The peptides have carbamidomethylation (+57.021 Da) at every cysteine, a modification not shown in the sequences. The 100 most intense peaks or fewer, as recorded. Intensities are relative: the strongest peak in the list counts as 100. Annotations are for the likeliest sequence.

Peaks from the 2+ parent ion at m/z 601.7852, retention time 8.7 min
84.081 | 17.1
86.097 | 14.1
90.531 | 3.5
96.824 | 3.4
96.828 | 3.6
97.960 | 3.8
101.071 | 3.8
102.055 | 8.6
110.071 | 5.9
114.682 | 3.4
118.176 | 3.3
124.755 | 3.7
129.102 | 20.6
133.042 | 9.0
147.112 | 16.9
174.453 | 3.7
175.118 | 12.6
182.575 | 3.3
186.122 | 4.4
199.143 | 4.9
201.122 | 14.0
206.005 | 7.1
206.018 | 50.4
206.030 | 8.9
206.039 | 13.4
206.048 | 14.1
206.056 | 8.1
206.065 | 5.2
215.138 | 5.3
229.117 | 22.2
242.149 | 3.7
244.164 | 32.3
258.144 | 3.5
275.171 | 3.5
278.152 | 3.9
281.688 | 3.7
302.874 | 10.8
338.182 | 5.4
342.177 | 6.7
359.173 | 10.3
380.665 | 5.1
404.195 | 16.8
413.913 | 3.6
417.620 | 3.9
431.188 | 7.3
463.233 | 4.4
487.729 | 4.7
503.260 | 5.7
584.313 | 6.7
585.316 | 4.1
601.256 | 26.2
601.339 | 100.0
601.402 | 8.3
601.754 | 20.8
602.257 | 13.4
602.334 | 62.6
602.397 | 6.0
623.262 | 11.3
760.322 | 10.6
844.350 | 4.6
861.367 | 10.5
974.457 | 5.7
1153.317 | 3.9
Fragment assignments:
m/z 147.11: y1
m/z 278.15: y2
m/z 463.23: y4
m/z 623.26: y5
m/z 760.32: y6
m/z 380.67: y6(2+)
m/z 861.37: y7
m/z 431.19: y7(2+)
m/z 974.46: y8
m/z 487.73: y8(2+)
m/z 229.12: b2
m/z 129.10: y1-H2O
m/z 844.35: y7-NH3
m/z 201.12: a2
m/z 84.08: K-NH3 immonium
m/z 86.10: L/I immonium
m/z 101.07: Q immonium
m/z 102.06: E immonium
m/z 110.07: H immonium
m/z 133.04: C(cam) immonium
Likeliest peptide: VEITHCGQMK (confident, 99%)
Molecular formula: C49H83N15O16S2; Theoretical neutral mass: 1201.5584 Da; Bond coverage: 7 of 9; Source protein: Protein argonaute-2 (Ago2, Q8CJG0); Position in protein: 268-277; Order not shown by the fragments: V1-E2, G7-Q8

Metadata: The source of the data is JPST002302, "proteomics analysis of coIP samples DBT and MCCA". Species: Mus musculus. Sample details: genotype: wild type; treatment: anti-DBT antibody pull-down. The proteins underwent trypsin digestion. How were the spectra acquired? On Q Exactive, using HCD.